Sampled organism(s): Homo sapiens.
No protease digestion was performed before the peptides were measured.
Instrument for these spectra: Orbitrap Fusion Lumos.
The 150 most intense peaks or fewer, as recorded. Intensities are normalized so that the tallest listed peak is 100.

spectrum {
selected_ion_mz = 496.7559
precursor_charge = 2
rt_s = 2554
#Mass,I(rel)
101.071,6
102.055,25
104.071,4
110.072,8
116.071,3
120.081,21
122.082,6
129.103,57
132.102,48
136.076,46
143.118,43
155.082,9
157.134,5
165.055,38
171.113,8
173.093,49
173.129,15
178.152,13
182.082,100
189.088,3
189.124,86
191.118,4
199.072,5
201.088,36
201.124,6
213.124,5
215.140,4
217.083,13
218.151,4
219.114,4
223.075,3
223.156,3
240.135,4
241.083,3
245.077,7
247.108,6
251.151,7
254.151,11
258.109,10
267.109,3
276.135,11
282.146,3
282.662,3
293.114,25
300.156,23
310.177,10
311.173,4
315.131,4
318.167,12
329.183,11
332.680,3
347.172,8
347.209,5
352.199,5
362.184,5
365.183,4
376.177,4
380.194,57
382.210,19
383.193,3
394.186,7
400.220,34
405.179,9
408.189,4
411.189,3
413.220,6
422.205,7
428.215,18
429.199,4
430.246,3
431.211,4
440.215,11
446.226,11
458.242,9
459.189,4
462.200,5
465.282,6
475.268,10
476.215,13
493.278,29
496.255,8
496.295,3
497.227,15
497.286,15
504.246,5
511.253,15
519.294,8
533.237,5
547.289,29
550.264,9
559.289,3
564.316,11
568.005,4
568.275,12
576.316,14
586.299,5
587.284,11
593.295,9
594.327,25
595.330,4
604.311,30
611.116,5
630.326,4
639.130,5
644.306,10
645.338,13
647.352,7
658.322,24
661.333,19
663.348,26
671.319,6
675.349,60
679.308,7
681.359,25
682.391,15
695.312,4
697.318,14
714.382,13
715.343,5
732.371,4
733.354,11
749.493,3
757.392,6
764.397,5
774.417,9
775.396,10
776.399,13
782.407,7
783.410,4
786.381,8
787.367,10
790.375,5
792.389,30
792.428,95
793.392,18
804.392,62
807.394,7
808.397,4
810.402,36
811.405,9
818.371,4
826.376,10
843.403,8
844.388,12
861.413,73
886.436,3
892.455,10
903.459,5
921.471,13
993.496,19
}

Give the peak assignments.
132.102: y1
189.124: y2
318.167: y3
446.226: y4
593.295: y5
792.428: y7
921.471: y8
201.088: b2
329.183: b3
400.220: b4
547.289: b5
675.349: b6
804.392: b7
861.413: b8
431.211: b8++
171.113: y2-H2O
300.156: y3-H2O
428.215: y4-H2O
429.199: y4-NH3
774.417: y7-H2O
775.396: y7-NH3
903.459: y8-H2O
311.173: b3-H2O
382.210: b4-H2O
383.193: b4-NH3
658.322: b6-NH3
786.381: b7-H2O
787.367: b7-NH3
394.186: b7-NH3++
843.403: b8-H2O
844.388: b8-NH3
422.205: b8-H2O++
173.093: a2
519.294: a5
647.352: a6
776.399: a7
191.118: AF-CO internal
219.114: AF internal
258.109: QE internal
276.135: FQ internal
315.131: QEG internal
347.172: AFQ internal
347.209: KAF internal
405.179: FQE internal
462.200: FQEG internal
475.268: KAFQ internal
476.215: AFQE internal
101.071: immonium Q
102.055: immonium E
120.081: immonium F

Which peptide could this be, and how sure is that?
AEKAFQEGI
Confidence in the match: 99%
Next best: none